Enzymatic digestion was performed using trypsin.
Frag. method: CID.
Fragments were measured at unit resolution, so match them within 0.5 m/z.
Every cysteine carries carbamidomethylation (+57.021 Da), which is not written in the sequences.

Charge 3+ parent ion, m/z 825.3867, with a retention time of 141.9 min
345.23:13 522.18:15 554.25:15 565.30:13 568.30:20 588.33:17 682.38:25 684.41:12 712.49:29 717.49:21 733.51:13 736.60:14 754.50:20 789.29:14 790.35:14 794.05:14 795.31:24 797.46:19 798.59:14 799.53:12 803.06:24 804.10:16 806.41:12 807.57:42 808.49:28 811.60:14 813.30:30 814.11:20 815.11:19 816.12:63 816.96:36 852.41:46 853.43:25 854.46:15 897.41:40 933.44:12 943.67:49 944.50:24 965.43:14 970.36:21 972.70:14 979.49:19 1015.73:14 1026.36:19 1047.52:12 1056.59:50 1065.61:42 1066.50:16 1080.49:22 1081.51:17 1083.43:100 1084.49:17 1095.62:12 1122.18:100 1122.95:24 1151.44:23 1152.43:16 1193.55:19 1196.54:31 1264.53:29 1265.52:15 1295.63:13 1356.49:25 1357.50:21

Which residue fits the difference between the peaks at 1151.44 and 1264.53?
A residue mass of 113.08, that of leucine or isoleucine (L/I), matches the observed gap of 113.09.

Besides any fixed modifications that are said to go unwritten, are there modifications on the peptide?
Yes, report cyclisation to pyroglutamate on the N-terminus.

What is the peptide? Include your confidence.
(pyro)-QRVNDFCTFLYNSEEGSVLGR, probability 99%

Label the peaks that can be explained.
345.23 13 y3
522.18 15 n/a
554.25 15 n/a
565.30 13 n/a
568.30 20 n/a
588.33 17 y6
682.38 25 n/a
684.41 12 n/a
712.49 29 n/a
717.49 21 y7
733.51 13 n/a
736.60 14 n/a
754.50 20 n/a
789.29 14 n/a
790.35 14 n/a
794.05 14 n/a
795.31 24 n/a
797.46 19 n/a
798.59 14 n/a
799.53 12 n/a
803.06 24 n/a
804.10 16 n/a
806.41 12 n/a
807.57 42 n/a
808.49 28 n/a
811.60 14 n/a
813.30 30 n/a
814.11 20 n/a
815.11 19 n/a
816.12 63 n/a
816.96 36 n/a
852.41 46 n/a
853.43 25 n/a
854.46 15 n/a
897.41 40 n/a
933.44 12 y9
943.67 49 b15^2
944.50 24 n/a
965.43 14 n/a
970.36 21 n/a
972.70 14 b16^2
979.49 19 n/a
1015.73 14 n/a
1026.36 19 n/a
1047.52 12 y10
1056.59 50 b18-H2O^2
1065.61 42 b18^2
1066.50 16 n/a
1080.49 22 n/a
1081.51 17 n/a
1083.43 100 n/a
1084.49 17 n/a
1095.62 12 n/a
1122.18 100 b19^2
1122.95 24 n/a
1151.44 23 b9
1152.43 16 b9 13C
1193.55 19 n/a
1196.54 31 n/a
1264.53 29 b10
1265.52 15 b10 13C
1295.63 13 n/a
1356.49 25 n/a
1357.50 21 n/a

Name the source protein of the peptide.
Putative sodium/potassium-transporting ATPase subunit beta-2 (CGI_10028508, K1R7J6), residues 24 to 44 (not unique: other genes encoding it, 2).

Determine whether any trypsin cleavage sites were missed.
Total missed: 1 (after R2).

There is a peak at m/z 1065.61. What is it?
Peak at m/z 1065.61, assigned b18^2: the first 18 residues (QRVNDFCTFLYNSEEGSV), charge 2+.